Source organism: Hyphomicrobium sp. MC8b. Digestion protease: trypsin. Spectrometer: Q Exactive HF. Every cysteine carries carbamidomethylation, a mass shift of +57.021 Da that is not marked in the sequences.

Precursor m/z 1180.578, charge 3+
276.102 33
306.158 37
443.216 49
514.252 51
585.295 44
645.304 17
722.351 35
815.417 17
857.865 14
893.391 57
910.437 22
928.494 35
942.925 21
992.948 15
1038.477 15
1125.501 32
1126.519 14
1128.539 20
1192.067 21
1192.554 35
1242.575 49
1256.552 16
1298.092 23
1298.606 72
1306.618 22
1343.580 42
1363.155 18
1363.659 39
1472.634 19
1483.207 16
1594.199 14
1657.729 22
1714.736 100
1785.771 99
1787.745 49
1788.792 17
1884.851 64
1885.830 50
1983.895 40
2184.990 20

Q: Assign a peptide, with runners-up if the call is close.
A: AVALGM(+15.99)QQIQTGAASIVVAGGQESMSQSTHAAHMR [99%]

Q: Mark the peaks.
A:
* 276.10 = M(+15.99)Q internal
* 306.16 = y2
* 443.22 = y3
* 514.25 = y4
* 585.30 = y5
* 722.35 = y6
* 815.42 = b8
* 857.87 = y16(2+)
* 893.39 = y17(2+)
* 910.44 = y8
* 928.49 = b9
* 942.93 = y18(2+)
* 1038.48 = y9
* 1125.50 = y10
* 1192.07 = y24(2+)
* 1242.58 = y25(2+)
* 1256.55 = y11
* 1298.09 = y26-NH3(2+)
* 1306.62 = y26(2+)
* 1343.58 = y12
* 1363.16 = y27(2+)
* 1363.66 = y27(2+) isotope
* 1472.63 = y13
* 1657.73 = y15
* 1714.74 = y16
* 1785.77 = y17
* 1884.85 = y18
* 1983.90 = y19

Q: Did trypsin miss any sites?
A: None.

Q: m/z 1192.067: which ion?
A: m/z 1192.067 is labelled y24(2+), which refers to the last 24 residues (GAASIVVAGGQESMSQSTHAAHMR), charge 2+.